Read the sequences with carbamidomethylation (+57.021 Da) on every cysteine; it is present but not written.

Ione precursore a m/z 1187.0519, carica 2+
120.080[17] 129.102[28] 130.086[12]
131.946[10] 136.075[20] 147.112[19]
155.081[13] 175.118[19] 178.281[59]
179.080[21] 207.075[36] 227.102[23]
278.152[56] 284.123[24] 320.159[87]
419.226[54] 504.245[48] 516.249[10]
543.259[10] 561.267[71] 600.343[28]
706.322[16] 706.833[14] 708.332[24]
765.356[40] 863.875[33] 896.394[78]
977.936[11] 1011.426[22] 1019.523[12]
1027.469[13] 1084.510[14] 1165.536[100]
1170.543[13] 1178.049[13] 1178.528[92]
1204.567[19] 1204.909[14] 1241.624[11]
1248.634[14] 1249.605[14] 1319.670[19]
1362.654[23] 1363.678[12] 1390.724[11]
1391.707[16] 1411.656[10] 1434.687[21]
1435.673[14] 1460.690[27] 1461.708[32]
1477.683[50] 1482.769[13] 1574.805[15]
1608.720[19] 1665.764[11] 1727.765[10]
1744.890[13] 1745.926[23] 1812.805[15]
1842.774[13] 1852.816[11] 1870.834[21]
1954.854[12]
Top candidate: (+43.01)-YLVLDEADRMLDMGFGPEMK
Match probability: 0.85
Chemical formula: C103H161N25O33S3
Calculated mass: 2372.0851 Da
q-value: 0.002
From protein: ATP-dependent RNA helicase DDX4 (Ddx4, Q61496)
Protein positions: 415-434
Protein's organism: Mus musculus
Measured neutral mass: 2372.089 Da
Ion assignments: immonium F (120.08), y1-18 (129.10), y1-17 (130.09), immonium Y (136.08), y1 (147.11), int GP (155.08), a1 (179.08), b1 (207.08), int PE (227.10), y2 (278.15), int GPE (284.12), b2 (320.16), b3 (419.23), y4 (504.25), y5-18 (543.26), y5 (561.27), y12^2+ (706.32), y6 (708.33), y7 (765.36), y15^2+ (863.88), y8 (896.39), y17^2+ (977.94), y9 (1011.43), y18^2+ (1027.47), precursor-18^2+ (1178.05), precursor-17^2+ (1178.53), b11 (1362.65), y12 (1411.66), b12-17 (1460.69), b12 (1477.68), b13 (1608.72), b14 (1665.76), b15 (1812.81), b16-17 (1852.82), y17 (1954.85)

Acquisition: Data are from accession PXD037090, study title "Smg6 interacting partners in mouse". The sample material stems from Mus musculus. The study asks how the NMD endonuclease SMG6 acts in male germ cells and whether it links to the chromatoid body and the piRNA pathway. Testis lysates from adult mice were immunoprecipitated with anti-SMG6, anti-SMG7 or rabbit IgG control, and the bound proteins were identified by mass spectrometry. The proteins were cleaved with trypsin. These are HCD spectra acquired on LTQ Orbitrap Elite.